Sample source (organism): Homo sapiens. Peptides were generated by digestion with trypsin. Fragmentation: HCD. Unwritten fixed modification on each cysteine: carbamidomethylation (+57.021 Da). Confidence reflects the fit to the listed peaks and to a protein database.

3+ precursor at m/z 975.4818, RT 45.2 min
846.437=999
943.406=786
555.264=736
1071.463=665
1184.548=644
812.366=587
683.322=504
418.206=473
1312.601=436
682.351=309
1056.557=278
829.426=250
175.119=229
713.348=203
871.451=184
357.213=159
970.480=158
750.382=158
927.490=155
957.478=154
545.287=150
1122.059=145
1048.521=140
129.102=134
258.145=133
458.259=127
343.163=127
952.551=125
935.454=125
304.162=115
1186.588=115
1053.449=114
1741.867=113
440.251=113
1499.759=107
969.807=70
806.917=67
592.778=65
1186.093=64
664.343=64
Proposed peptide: KEVTSHFQVTLNDIQLQMEQHNER
Posterior probability: 99%
Mass error: -0.4 ppm | Backbone bonds with an ion: 19 of 23 | Source protein: Alpha-taxilin (TXLNA, P40222) | Position in protein: 271-294 | Species: Homo sapiens
Matched peaks:
y7: 943.406
y4: 555.264
y8: 1071.463
y9: 1184.548
y6: 812.366
y5: 683.322
y3: 418.206
y10: 1312.601
b6: 682.351
b9: 1056.557
b7: 829.426
y1: 175.119
y11^2+: 713.348
b3: 357.213
b13^2+: 750.382
b16^2+: 927.490
b8: 957.478
b5: 545.287
y18^2+: 1122.059
y17^2+: 1048.521
b2: 258.145
b4: 458.259
LND internal: 343.163
y2: 304.162
y8-H2O: 1053.449
b4-H2O: 440.251
b13: 1499.759
p-NH3^3+: 969.807
b14^2+: 806.917
y9^2+: 592.778
b6-H2O: 664.343